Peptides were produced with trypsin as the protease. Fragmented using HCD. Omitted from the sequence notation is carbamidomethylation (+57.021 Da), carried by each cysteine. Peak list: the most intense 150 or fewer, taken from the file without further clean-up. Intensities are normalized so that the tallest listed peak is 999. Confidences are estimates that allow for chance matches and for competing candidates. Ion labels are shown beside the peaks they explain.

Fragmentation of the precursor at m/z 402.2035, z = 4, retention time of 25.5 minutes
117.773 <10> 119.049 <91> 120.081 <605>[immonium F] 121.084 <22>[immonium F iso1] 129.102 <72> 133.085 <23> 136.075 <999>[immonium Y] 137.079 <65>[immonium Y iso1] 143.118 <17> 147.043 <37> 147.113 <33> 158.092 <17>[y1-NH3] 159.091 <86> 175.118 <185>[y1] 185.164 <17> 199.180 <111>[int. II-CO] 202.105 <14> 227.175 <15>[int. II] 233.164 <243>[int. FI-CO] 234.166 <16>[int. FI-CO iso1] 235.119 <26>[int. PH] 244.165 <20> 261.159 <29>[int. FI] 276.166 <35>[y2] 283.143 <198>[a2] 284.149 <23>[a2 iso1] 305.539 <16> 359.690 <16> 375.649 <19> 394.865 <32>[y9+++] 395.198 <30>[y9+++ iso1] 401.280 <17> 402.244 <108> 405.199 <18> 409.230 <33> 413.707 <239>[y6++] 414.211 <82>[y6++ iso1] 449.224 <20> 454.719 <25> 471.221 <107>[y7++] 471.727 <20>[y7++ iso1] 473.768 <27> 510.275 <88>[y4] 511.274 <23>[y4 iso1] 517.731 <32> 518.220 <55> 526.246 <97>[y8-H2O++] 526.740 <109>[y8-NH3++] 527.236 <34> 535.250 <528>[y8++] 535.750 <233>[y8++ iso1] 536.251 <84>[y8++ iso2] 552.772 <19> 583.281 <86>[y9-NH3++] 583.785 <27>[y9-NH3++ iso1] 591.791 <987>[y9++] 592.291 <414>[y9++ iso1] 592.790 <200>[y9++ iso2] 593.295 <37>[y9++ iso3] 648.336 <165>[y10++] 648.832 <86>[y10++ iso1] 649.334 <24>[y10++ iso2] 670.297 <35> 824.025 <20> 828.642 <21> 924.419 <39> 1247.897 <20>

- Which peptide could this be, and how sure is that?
  YFIIQDRCPHTR
P(correct): 99%

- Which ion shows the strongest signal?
  The peak at m/z 136.075 is immonium Y: the immonium ion of tyrosine.

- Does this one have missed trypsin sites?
  1 (after R7).